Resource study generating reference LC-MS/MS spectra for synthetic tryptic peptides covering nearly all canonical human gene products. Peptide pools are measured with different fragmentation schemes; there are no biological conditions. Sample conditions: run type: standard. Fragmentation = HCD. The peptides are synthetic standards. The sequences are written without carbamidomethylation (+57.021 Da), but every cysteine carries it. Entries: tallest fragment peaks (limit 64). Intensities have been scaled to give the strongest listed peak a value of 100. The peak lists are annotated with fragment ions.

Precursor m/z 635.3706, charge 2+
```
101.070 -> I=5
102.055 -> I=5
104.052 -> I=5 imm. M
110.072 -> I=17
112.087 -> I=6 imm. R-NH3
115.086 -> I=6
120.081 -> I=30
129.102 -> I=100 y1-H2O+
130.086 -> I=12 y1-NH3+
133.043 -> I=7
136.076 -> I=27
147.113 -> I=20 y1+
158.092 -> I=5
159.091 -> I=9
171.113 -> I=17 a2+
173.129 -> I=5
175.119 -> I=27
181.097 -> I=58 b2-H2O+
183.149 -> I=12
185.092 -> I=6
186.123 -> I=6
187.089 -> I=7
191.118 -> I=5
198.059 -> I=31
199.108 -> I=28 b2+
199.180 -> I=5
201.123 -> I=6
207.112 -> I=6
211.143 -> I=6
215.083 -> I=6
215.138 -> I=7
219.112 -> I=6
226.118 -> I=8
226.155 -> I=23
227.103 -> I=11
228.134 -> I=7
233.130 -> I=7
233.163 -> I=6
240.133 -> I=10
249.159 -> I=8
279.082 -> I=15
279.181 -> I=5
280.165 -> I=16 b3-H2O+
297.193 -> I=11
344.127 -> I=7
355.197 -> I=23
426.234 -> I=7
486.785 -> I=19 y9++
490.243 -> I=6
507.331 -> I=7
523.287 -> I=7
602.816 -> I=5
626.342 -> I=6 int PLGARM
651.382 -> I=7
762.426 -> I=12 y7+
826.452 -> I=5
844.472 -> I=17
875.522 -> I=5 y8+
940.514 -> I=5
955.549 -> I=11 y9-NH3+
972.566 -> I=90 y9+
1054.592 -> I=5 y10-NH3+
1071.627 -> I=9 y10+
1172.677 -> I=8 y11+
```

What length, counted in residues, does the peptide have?
The peptide has 12 residues.

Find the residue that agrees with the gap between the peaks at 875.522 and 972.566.
The gap equals 97.044 and corresponds to proline (P), which has a residue mass of 97.053.

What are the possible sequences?
PTVPLGARMSIK
Est. probability: 0.99